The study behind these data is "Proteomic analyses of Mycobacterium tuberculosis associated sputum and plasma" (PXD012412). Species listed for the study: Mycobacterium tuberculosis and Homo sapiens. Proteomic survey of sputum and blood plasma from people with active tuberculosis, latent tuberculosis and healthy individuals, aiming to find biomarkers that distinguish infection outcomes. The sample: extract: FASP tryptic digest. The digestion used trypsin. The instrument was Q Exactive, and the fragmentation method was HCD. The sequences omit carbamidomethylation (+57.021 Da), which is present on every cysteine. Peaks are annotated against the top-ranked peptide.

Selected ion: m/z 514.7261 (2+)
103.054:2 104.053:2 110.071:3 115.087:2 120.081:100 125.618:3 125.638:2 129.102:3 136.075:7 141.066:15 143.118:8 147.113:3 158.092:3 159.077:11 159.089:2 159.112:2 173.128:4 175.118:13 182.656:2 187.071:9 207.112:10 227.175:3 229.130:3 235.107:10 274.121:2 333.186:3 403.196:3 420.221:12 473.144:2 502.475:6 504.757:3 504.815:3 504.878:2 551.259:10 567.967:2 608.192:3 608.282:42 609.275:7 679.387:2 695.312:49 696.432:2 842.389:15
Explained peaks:
175.118 → y1
333.186 → y3
420.221 → y4
551.259 → y5
608.282 → y6
695.312 → y7
187.071 → b2
158.092 → y1-17
229.130 → y2-17
403.196 → y4-17
159.077 → a2
207.112 → int. FS-28
235.107 → int. FS
104.053 → Imm-M
120.081 → Imm-F
Sequences that fit: {"ADFSGMSSAR": 0.99}
Formula: C41H65N13O16S
Monoisotopic mass: 1027.4393 Da
Matched intensity: 72%
Protein: Serpin B10 (SERPINB10, P48595)
Location: 320-329
Order not fixed by the main ion series: A1-D2, S8-A9